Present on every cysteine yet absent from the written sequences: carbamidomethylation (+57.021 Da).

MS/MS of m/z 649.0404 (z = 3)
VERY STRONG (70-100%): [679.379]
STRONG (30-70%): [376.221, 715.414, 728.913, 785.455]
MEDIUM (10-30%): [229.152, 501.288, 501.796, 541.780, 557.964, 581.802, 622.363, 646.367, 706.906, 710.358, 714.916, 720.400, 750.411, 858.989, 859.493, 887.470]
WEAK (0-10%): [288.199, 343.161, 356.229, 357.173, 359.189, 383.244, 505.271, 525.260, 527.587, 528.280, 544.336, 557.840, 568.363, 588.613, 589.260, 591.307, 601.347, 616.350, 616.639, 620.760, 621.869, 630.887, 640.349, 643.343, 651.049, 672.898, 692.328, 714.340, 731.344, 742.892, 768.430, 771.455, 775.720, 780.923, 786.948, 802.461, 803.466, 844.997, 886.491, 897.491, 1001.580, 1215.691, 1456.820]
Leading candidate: NLKPHIQGIIQDVIFPL (near certain)
Elemental formula: C92H149N23O23
Precursor error: -10.4 ppm
Bonds covered: 9 of 16
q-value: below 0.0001
Explained peaks: y2 at 229.152; y3 at 376.221; y15 2+ at 859.493; b3 at 356.229; b9 at 1001.580; b9 2+ at 501.288; b10 2+ at 557.840; b11 2+ at 621.869; b12 2+ at 679.379; b13 at 1456.820; b13 2+ at 728.913; b14 2+ at 785.455; b15 2+ at 858.989; y14-NH3 2+ at 786.948; b13-NH3 2+ at 720.400; int. QDV at 343.161; int. IQD at 357.173; int. PHIQGI at 646.367

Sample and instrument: Material from Homo sapiens was analysed. Proteolysis was carried out with trypsin. Measurements were performed with autoflex as the instrument.